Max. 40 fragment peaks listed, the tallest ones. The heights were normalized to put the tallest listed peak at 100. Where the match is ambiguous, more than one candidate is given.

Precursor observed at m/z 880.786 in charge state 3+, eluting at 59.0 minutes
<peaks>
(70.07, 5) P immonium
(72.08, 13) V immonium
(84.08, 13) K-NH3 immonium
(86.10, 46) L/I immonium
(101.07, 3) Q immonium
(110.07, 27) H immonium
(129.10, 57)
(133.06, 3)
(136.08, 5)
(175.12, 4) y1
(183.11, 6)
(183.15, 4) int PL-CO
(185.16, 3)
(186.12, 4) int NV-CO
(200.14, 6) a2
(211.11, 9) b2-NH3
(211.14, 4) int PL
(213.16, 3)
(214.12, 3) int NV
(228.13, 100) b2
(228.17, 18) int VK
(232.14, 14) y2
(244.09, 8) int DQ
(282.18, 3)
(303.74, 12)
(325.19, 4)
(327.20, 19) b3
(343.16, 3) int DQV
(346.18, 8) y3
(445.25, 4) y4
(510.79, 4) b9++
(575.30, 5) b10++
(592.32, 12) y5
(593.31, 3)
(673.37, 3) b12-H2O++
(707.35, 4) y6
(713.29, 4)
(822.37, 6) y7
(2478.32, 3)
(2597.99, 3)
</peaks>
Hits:
1. LNVKPLMSHELTLDQVDDFVNGR: near certain, 99%
Chemical formula: C115H186N32O37S | Calculated monoisotopic mass: 2639.3377 Da | Bonds covered: 11 of 22 | Species: Fructobacillus tropaeoli | Neutral mass: 2639.336 Da | Order not shown by the fragments: L1-N2, K4-H9, L11-V16

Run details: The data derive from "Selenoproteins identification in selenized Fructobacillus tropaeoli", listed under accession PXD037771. The sample analysed here came from Fructobacillus tropaeoli. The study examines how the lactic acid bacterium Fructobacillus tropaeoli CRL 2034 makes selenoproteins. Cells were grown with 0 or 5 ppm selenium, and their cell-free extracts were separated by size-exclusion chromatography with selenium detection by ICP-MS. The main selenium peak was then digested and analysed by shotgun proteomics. Recorded for this sample: strain: CRL 2034; material: cell-free extract; medium: MRSf; time: 24 h growth; extract: size-exclusion chromatography selenium peak fraction, trypsin digest. Digestion of the proteins employed trypsin. For these measurements the instrument was Q Exactive HF and fragmentation was done by HCD.